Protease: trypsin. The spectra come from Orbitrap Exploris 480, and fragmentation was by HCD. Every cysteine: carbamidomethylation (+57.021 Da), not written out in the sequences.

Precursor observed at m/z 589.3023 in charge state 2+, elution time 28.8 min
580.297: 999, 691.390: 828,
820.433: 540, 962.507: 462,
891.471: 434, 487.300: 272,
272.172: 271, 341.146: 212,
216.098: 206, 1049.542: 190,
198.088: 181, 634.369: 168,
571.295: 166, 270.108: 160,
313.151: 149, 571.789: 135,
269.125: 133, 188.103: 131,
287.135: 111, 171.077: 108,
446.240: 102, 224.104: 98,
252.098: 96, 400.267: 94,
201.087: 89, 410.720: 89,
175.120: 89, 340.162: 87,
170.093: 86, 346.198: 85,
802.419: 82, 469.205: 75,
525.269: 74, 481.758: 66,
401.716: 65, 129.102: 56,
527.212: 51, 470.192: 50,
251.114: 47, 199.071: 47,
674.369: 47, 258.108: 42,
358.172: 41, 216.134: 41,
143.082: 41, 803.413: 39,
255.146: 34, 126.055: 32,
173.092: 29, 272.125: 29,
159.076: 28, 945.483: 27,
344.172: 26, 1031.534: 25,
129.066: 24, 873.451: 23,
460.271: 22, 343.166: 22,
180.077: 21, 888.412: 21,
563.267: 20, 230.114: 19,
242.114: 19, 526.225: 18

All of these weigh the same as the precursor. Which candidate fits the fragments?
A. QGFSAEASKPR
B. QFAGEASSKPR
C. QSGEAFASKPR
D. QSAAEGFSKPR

Option D, QSAAEGFSKPR. How many b and y ions match? 6 for A, 6 for B, 9 for C and 18 for D.

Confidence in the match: 0.99
Identified fragments: internal AA (143.082), internal SA (159.076), internal AE-CO (173.092), y1 (175.120), a2 (188.103), b2-H2O (198.088), b2-NH3 (199.071), internal AE (201.087), b2 (216.098), internal SK (216.134), internal SAA (230.114), y2-NH3 (255.146), internal AEG (258.108), b3-H2O (269.125), b3-NH3 (270.108), internal AAE (272.125), y2 (272.172), b3 (287.135), b4-H2O (340.162), b4-NH3 (341.146), y6 2+ (346.198), b4 (358.172), y3 (400.267), y7-H2O 2+ (401.716), y7 2+ (410.720), y8 2+ (446.240), b5-H2O (469.205), b5-NH3 (470.192), y9 2+ (481.758), y4 (487.300), y10 2+ (525.269), b6-H2O (526.225), b6-NH3 (527.212), precursor-H2O 2+ (580.297), y5 (634.369), y6-NH3 (674.369), y6 (691.390), y7-H2O (802.419), y7-NH3 (803.413), y7 (820.433), y8 (891.471), y9-NH3 (945.483), y9 (962.507), y10-H2O (1031.534), y10 (1049.542)